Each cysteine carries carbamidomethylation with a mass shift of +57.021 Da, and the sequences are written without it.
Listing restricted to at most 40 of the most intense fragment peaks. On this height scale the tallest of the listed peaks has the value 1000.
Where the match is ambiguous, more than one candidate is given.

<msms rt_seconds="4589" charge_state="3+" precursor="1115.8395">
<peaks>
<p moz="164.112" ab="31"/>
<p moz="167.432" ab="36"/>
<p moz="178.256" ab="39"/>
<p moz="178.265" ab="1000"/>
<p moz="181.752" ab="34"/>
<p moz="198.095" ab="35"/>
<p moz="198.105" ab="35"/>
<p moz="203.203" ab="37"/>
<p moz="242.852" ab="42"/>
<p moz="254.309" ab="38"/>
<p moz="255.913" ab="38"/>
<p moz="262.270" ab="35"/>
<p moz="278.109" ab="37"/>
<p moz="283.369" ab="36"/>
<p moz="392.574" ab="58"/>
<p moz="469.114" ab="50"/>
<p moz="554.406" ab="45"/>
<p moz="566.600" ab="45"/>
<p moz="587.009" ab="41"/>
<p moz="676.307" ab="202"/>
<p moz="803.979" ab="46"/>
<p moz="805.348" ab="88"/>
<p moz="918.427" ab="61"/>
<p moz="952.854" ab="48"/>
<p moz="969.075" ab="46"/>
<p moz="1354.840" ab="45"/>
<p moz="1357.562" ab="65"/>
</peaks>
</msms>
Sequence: KTQQFFDEM[+15.9949]ADPDLLEESSSLLEPSEMGR, probability 60%
Precursor neutral mass: 3344.497 Da
Labelled peaks:
  676.307 y6
  805.348 y7
  918.427 y8
  1357.562 b11

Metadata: Sample conditions: organism: Papio (baboon). For digestion, trypsin was used. Acquisition: HCD on Orbitrap Fusion Lumos.